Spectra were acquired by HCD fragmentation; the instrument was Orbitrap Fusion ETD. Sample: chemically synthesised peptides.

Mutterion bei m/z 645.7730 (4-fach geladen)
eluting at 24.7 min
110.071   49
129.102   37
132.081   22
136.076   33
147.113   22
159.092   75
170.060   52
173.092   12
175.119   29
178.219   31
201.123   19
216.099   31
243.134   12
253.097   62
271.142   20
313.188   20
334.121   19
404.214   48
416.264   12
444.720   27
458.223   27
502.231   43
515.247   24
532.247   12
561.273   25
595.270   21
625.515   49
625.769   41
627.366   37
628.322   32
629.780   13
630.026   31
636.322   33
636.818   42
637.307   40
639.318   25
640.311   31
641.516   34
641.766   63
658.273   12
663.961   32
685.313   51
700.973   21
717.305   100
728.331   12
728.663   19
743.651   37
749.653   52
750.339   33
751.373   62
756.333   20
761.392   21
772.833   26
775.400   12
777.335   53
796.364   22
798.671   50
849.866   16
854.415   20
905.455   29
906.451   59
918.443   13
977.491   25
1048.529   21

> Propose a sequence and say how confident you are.
WM[+15.9949]EQYQHQPM[+15.9949]ADDHGYDAVAR 98%

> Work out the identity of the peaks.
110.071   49 Imm-H
129.102   37 ?
132.081   22 ?
136.076   33 Imm-Y
147.113   22 ?
159.092   75 Imm-W
170.060   52 ?
173.092   12 ?
175.119   29 y1
178.219   31 ?
201.123   19 ?
216.099   31 ?
243.134   12 ?
253.097   62 ?
271.142   20 ?
313.188   20 ?
334.121   19 b2
404.214   48 ?
416.264   12 y4
444.720   27 y8++
458.223   27 ?
502.231   43 y9++
515.247   24 ?
532.247   12 ?
561.273   25 ?
595.270   21 y11++
625.515   49 ?
625.769   41 ?
627.366   37 ?
628.322   32 ?
629.780   13 parent-CH4SO++++
630.026   31 parent-CH4SO++++ isotope
636.322   33 ?
636.818   42 ?
637.307   40 ?
639.318   25 ?
640.311   31 ?
641.516   34 parent-NH3++++
641.766   63 parent-NH3++++ isotope
658.273   12 ?
663.961   32 y17+++
685.313   51 y13-CH4SO++
700.973   21 ?
717.305   100 y13++
728.331   12 ?
728.663   19 ?
743.651   37 ?
749.653   52 y19+++
750.339   33 ?
751.373   62 y7
756.333   20 ?
761.392   21 ?
772.833   26 y14-NH3++
775.400   12 ?
777.335   53 ?
796.364   22 ?
798.671   50 y20+++
849.866   16 y15++
854.415   20 ?
905.455   29 ?
906.451   59 ?
918.443   13 ?
977.491   25 ?
1048.529   21 ?

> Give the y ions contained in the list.
y1, y4, y7, y8, y9, y11, y13, y15, y17, y19 and y20.

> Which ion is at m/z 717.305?
mz=717.305; ion=y13++; description=the last 13 residues (PMADDHGYDAVAR), charge 2+

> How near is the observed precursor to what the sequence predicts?
Error +1.4 ppm vs. calculated m/z 645.7721.